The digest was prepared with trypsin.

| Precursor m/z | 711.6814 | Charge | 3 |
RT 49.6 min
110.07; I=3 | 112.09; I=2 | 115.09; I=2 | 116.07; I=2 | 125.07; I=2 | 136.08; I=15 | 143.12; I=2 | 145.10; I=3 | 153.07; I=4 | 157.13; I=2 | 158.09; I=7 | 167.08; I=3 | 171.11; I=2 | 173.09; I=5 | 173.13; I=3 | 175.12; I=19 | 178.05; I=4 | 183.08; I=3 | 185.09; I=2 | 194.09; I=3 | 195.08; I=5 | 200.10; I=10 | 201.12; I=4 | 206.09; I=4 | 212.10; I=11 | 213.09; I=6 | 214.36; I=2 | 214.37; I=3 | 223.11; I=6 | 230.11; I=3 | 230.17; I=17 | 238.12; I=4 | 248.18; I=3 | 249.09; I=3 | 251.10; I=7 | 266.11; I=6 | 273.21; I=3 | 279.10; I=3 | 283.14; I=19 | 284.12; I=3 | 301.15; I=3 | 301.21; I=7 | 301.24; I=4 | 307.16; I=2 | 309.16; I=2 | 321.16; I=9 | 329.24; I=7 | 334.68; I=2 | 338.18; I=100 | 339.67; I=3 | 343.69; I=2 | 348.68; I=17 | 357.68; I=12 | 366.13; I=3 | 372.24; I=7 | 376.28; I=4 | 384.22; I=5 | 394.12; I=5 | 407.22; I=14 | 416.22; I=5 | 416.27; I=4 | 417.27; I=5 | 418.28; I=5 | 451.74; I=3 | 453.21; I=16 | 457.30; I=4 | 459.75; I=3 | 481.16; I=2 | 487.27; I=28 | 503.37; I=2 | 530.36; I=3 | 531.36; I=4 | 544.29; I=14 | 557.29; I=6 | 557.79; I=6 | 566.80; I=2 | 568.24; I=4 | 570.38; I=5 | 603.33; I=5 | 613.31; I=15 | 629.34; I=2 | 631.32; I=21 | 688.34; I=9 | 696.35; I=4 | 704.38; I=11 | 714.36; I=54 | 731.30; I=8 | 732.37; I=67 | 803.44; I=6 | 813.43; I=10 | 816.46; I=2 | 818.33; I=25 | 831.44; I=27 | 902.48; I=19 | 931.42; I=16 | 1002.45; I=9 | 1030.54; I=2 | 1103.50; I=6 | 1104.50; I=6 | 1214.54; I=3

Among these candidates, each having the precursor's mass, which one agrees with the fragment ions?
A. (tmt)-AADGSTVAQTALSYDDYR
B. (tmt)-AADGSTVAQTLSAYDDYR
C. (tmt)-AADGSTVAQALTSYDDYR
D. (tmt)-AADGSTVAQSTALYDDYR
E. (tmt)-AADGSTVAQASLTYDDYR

(tmt)-AADGSTVAQTALSYDDYR, choice A.

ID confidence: 99%
Fragment matches:
m/z 112.09: imm. R-NH3
m/z 136.08: imm. Y
m/z 143.12: internal VA-CO
m/z 145.10: internal TA-CO
m/z 158.09: y1-NH3
m/z 171.11: internal VA
m/z 173.09: internal TA
m/z 173.13: internal TV-CO
m/z 175.12: y1
m/z 200.10: internal AQ
m/z 201.12: internal TV
m/z 212.10: internal QT-H2O
m/z 223.11: internal SY-CO
m/z 230.11: internal QT
m/z 230.17: intact tag
m/z 251.10: internal SY
m/z 273.21: a1
m/z 279.10: internal YD
m/z 283.14: internal AQT-H2O
m/z 301.15: internal AQT
m/z 301.21: b1
m/z 321.16: y2-NH3
m/z 338.18: y2
m/z 366.13: internal SYD
m/z 372.24: b2
m/z 394.12: internal YDD
m/z 453.21: y3
m/z 481.16: internal SYDD
m/z 487.27: b3
m/z 544.29: b4
m/z 568.24: y4
m/z 603.33: a5
m/z 613.31: b5-H2O
m/z 631.32: b5
m/z 704.38: a6
m/z 714.36: b6-H2O
m/z 731.30: y5
m/z 732.37: b6
m/z 803.44: a7
m/z 813.43: b7-H2O
m/z 818.33: y6
m/z 831.44: b7
m/z 902.48: b8
m/z 931.42: y7
m/z 1002.45: y8
m/z 1030.54: b9
m/z 1103.50: y9
m/z 1104.50: y9+i
m/z 1214.54: y10-NH3